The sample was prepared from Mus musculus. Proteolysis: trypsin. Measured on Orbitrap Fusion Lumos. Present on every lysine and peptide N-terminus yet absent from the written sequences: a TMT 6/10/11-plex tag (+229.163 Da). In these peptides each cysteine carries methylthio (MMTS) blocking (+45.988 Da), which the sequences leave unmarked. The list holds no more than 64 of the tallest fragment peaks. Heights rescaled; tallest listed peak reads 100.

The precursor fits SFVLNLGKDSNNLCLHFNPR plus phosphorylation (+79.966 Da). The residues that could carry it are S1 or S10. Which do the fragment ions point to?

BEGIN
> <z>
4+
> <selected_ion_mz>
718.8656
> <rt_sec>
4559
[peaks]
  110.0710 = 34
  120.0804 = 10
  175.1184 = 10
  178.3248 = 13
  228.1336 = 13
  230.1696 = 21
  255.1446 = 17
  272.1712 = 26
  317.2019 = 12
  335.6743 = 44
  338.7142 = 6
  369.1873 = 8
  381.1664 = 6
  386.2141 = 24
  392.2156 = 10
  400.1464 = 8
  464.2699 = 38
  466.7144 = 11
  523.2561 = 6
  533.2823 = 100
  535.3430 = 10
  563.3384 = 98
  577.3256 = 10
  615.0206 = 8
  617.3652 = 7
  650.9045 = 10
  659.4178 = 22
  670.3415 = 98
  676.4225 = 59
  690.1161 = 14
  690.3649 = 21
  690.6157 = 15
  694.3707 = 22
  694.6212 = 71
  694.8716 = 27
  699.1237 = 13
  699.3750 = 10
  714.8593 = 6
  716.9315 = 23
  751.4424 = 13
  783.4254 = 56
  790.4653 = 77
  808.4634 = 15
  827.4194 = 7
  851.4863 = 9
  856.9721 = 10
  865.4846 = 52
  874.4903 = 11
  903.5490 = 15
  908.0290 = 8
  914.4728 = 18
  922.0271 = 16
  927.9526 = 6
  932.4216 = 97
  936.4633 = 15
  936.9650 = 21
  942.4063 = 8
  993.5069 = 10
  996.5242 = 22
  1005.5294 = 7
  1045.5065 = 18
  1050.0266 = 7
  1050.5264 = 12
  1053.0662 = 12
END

Modified at S10: SFVLNLGKDS[Phospho]NNLCLHFNPR. On the basis of b3 at 563.3384, b4 at 676.4225 and b5 at 790.4653, the site that fits is S10, not S1.

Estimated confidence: 99%
Ions assigned:
175.1184	y1 +R
272.1712	y2 +P
386.2141	y3 +N
533.2823	y4 +F
670.3415	y5 +H
335.6743	y5^2
783.4254	y6 +L
392.2156	y6^2
932.4216	y7 +C
466.7144	y7^2
1045.5065	y8 +L
523.2561	y8^2
317.2019	b1 +S
464.2699	b2 +F
563.3384	b3 +V
676.4225	b4 +L
790.4653	b5 +N
903.5490	b6 +L
659.4178	b8^2 +GK
716.9315	b9^2 +D
914.4728	b12^2 +S[Phospho]NN
255.1446	y2-17
369.1873	y3-17
936.4633	y14-98^2
1050.0266	y16-98^2
650.9045	b8-17^2
751.4424	b10-98^2
808.4634	b11-98^2
865.4846	b12-98^2
922.0271	b13-98^2
996.5242	b14-98^2
1053.0662	b15-98^2
535.3430	a3
694.3707	precursor-98^4
228.1336	internal LN
400.1464	internal CLH
110.0710	immonium H
120.0804	immonium F
230.1696	intact tag
694.6212	precursor-98^4+i
694.8716	precursor-98^4+2i
936.9650	y14-98^2+i
1050.5264	y16-98^2+i